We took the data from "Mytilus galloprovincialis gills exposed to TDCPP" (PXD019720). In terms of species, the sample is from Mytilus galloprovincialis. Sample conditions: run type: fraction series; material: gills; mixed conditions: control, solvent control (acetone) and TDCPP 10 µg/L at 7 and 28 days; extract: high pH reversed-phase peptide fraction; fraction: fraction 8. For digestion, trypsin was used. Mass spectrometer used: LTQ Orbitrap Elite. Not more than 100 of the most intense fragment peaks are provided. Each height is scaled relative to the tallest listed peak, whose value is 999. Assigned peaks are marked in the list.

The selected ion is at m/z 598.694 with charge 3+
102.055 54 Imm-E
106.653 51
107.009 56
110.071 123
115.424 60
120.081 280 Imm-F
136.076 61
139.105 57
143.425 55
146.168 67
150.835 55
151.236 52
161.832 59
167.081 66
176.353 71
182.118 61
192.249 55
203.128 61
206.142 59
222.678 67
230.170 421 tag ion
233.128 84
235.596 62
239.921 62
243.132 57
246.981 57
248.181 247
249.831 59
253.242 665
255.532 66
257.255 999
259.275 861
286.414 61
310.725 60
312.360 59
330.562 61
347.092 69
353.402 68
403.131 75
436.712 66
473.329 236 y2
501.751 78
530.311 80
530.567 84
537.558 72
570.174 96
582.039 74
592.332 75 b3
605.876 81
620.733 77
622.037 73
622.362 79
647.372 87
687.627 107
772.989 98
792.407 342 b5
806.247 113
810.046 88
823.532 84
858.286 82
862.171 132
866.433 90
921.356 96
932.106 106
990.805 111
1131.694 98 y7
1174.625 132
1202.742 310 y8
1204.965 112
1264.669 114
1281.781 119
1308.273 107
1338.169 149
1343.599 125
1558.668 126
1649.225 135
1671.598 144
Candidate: (+229.16)-SQFAEIFLRPK(+229.16), 90%
Modifications: a TMT 6/10/11-plex tag on the N-terminus and a TMT 6/10/11-plex tag on K11 | Formula: C79[13C]8H138N18[15N]2O20 | Calculated monoisotopic mass: 1793.0605 Da | Intensity explained: 18% | Backbone bonds with an ion: 4 of 10 | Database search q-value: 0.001 | Taxon: Mytilus galloprovincialis | Observed mass: 1793.060 Da | Stretches of unproven order: S1-F3, I6-R9, P10-K11